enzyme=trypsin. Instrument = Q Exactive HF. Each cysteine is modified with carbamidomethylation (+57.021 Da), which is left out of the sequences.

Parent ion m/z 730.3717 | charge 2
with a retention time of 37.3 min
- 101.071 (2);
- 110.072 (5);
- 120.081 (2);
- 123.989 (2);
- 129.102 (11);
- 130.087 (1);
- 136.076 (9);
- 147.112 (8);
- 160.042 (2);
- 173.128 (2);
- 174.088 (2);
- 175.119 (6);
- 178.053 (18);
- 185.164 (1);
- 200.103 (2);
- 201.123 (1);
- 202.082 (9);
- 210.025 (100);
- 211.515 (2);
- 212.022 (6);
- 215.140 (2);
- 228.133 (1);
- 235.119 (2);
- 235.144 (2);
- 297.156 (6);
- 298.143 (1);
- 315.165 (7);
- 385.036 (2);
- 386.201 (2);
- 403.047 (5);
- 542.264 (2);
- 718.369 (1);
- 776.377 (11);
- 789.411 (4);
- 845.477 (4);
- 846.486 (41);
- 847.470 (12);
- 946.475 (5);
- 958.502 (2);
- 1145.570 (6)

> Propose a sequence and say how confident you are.
NSIAQVAPHYTMK
Confidence: high
Not ruled out: none close

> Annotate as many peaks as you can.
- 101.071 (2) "imm(Q)";
- 110.072 (5) "imm(H)";
- 120.081 (2) "?";
- 123.989 (2) "?";
- 129.102 (11) "y1-H2O";
- 130.087 (1) "y1-NH3";
- 136.076 (9) "imm(Y)";
- 147.112 (8) "y1";
- 160.042 (2) "?";
- 173.128 (2) "?";
- 174.088 (2) "a2";
- 175.119 (6) "?";
- 178.053 (18) "?";
- 185.164 (1) "?";
- 200.103 (2) "?";
- 201.123 (1) "?";
- 202.082 (9) "b2";
- 210.025 (100) "?";
- 211.515 (2) "?";
- 212.022 (6) "?";
- 215.140 (2) "?";
- 228.133 (1) "?";
- 235.119 (2) "?";
- 235.144 (2) "?";
- 297.156 (6) "b3-H2O";
- 298.143 (1) "b3-NH3";
- 315.165 (7) "b3";
- 385.036 (2) "?";
- 386.201 (2) "b4";
- 403.047 (5) "?";
- 542.264 (2) "y4";
- 718.369 (1) "?";
- 776.377 (11) "y6";
- 789.411 (4) "?";
- 845.477 (4) "?";
- 846.486 (41) "?";
- 847.470 (12) "?";
- 946.475 (5) "y8";
- 958.502 (2) "?";
- 1145.570 (6) "y10"

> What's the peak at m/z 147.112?
m/z 147.112, ion y1, the last residue (K), charge 1+.